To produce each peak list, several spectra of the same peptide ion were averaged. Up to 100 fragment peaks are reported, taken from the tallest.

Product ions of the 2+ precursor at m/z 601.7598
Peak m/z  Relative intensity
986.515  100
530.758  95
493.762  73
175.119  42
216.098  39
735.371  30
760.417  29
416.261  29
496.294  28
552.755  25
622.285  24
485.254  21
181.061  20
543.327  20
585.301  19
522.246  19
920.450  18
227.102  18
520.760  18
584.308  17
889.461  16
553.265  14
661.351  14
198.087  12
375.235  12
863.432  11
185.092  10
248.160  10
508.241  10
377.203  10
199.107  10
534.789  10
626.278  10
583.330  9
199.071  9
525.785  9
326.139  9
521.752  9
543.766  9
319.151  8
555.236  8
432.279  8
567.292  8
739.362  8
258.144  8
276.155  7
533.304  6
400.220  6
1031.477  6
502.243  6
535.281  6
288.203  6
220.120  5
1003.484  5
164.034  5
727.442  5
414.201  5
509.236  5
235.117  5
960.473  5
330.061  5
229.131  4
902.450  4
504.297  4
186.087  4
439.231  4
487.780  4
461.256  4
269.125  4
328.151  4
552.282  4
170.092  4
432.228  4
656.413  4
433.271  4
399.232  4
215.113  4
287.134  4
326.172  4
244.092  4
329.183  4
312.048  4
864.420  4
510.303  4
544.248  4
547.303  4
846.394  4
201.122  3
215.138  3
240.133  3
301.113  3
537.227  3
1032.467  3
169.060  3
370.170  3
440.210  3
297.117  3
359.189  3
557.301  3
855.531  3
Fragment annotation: 185.092 = b2-H3PO4, 258.144 = y2-H2O, 276.155 = y2, 359.189 = y3-H2O, 370.170 = b4-H3PO4, 377.203 = y3, 502.243 = y9-H3PO4++, 508.241 = y4, 509.236 = y4 isotope, 622.285 = y5, 735.371 = y6, 846.394 = y7-NH3, 863.432 = y7, 920.450 = y8, 1003.484 = y9-H3PO4
Likeliest peptide: TT[+79.9663]GQLNMTEK - favoured, 80%; else T[+79.9663]TGQLNMTEK - outside chance, 20%
Too few site-determining ions to place the modification firmly.

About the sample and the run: The sample is from Escherichia coli. The fragmentation method was HCD.